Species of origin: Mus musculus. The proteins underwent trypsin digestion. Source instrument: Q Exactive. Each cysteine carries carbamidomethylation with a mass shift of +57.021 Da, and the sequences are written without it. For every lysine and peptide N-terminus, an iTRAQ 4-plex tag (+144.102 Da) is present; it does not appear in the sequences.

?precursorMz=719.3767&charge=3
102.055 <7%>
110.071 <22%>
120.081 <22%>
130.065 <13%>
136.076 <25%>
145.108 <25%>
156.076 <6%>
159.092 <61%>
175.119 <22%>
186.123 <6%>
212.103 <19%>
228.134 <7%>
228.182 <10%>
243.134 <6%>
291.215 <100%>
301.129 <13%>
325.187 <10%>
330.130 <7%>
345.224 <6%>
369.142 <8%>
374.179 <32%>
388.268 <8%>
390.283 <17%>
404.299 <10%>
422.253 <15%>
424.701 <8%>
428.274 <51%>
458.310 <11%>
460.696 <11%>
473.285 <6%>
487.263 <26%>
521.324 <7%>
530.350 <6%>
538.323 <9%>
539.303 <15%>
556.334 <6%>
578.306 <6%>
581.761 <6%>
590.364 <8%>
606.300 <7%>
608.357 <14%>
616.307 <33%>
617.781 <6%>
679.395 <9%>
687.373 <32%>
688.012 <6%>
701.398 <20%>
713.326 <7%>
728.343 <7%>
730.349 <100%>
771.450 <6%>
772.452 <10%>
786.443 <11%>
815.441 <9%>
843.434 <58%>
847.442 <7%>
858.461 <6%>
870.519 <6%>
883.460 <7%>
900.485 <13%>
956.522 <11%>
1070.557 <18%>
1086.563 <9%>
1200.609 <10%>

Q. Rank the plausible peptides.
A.
1. NDIENILNWNVMQHK (prob. 99%)

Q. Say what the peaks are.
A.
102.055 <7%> imm(E)
110.071 <22%> imm(H)
120.081 <22%> n/a
130.065 <13%> n/a
136.076 <25%> n/a
145.108 <25%> intact tag
156.076 <6%> n/a
159.092 <61%> imm(W)
175.119 <22%> n/a
186.123 <6%> n/a
212.103 <19%> n/a
228.134 <7%> int. NI
228.182 <10%> n/a
243.134 <6%> int. IE
291.215 <100%> y1
301.129 <13%> int. NW
325.187 <10%> n/a
330.130 <7%> n/a
345.224 <6%> n/a
369.142 <8%> n/a
374.179 <32%> b2
388.268 <8%> n/a
390.283 <17%> n/a
404.299 <10%> n/a
422.253 <15%> n/a
424.701 <8%> n/a
428.274 <51%> y2
458.310 <11%> n/a
460.696 <11%> n/a
473.285 <6%> n/a
487.263 <26%> b3
521.324 <7%> n/a
530.350 <6%> n/a
538.323 <9%> y3-18
539.303 <15%> y3-17
556.334 <6%> y3
578.306 <6%> n/a
581.761 <6%> n/a
590.364 <8%> n/a
606.300 <7%> n/a
608.357 <14%> n/a
616.307 <33%> b4
617.781 <6%> n/a
679.395 <9%> n/a
687.373 <32%> y4
688.012 <6%> n/a
701.398 <20%> n/a
713.326 <7%> b5-17
728.343 <7%> n/a
730.349 <100%> b5
771.450 <6%> n/a
772.452 <10%> n/a
786.443 <11%> y5
815.441 <9%> a6
843.434 <58%> b6
847.442 <7%> n/a
858.461 <6%> n/a
870.519 <6%> n/a
883.460 <7%> y6-17
900.485 <13%> y6
956.522 <11%> b7
1070.557 <18%> b8
1086.563 <9%> y7
1200.609 <10%> y8

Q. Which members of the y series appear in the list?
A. y1, y2, y3, y4, y5, y6, y7 and y8.

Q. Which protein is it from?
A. Cytoplasmic aconitate hydratase (Aco1, P28271), residues 58 to 72.